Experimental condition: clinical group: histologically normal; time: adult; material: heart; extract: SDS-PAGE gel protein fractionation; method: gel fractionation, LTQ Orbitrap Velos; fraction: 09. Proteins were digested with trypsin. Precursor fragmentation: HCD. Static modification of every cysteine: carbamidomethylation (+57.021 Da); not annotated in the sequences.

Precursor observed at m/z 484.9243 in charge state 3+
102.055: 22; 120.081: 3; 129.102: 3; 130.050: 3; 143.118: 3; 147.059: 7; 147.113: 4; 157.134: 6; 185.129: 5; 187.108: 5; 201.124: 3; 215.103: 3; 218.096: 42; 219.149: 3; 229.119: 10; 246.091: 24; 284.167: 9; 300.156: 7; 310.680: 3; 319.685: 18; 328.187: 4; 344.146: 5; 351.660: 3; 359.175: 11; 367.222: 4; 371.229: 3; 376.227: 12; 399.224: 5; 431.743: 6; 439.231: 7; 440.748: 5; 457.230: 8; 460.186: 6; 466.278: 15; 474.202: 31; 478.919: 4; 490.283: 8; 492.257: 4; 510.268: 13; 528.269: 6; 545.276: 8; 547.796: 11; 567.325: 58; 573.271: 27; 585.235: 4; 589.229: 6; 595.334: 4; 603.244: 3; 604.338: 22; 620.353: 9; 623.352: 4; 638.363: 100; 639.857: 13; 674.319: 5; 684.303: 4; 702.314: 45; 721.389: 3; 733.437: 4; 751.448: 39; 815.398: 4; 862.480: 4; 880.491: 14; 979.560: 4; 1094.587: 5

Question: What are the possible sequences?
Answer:
1. [Carbamyl]-MALDVEIATYRK (99%)

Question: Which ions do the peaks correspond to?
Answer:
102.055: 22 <imm E>; 120.081: 3 <unassigned>; 129.102: 3 <y1-H2O>; 130.050: 3 <unassigned>; 143.118: 3 <unassigned>; 147.059: 7 <a1>; 147.113: 4 <y1>; 157.134: 6 <int. AL-CO>; 185.129: 5 <int. AL>; 187.108: 5 <int. DV-CO>; 201.124: 3 <int. LD-CO>; 215.103: 3 <int. DV>; 218.096: 42 <a2>; 219.149: 3 <unassigned>; 229.119: 10 <int. LD>; 246.091: 24 <b2>; 284.167: 9 <y4 2+>; 300.156: 7 <int. ALD>; 310.680: 3 <y5-H2O 2+>; 319.685: 18 <y5 2+>; 328.187: 4 <int. LDV>; 344.146: 5 <int. DVE>; 351.660: 3 <unassigned>; 359.175: 11 <b3>; 367.222: 4 <y6-H2O 2+>; 371.229: 3 <unassigned>; 376.227: 12 <y6 2+>; 399.224: 5 <int. ALDV>; 431.743: 6 <y7-H2O 2+>; 439.231: 7 <unassigned>; 440.748: 5 <y7 2+>; 457.230: 8 <int. LDVE>; 460.186: 6 <unassigned>; 466.278: 15 <y3>; 474.202: 31 <b4>; 478.919: 4 <p-H2O 3+>; 490.283: 8 <y8 2+>; 492.257: 4 <int. ATYR>; 510.268: 13 <unassigned>; 528.269: 6 <unassigned>; 545.276: 8 <a5>; 547.796: 11 <y9 2+>; 567.325: 58 <y4>; 573.271: 27 <b5>; 585.235: 4 <unassigned>; 589.229: 6 <unassigned>; 595.334: 4 <y10-H2O 2+>; 603.244: 3 <unassigned>; 604.338: 22 <y10 2+>; 620.353: 9 <y5-H2O>; 623.352: 4 <unassigned>; 638.363: 100 <y5>; 639.857: 13 <y11 2+>; 674.319: 5 <a6>; 684.303: 4 <b6-H2O>; 702.314: 45 <b6>; 721.389: 3 <unassigned>; 733.437: 4 <y6-H2O>; 751.448: 39 <y6>; 815.398: 4 <b7>; 862.480: 4 <y7-H2O>; 880.491: 14 <y7>; 979.560: 4 <y8>; 1094.587: 5 <y9>

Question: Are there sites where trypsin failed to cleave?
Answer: Cleavage was missed after R11, for a total of 1.

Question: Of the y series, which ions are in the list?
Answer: y1, y3, y4, y5, y6, y7, y8, y9, y10 and y11.

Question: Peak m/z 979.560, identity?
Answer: m/z 979.560 represents y8, namely the last 8 residues (VEIATYRK), charge 1+.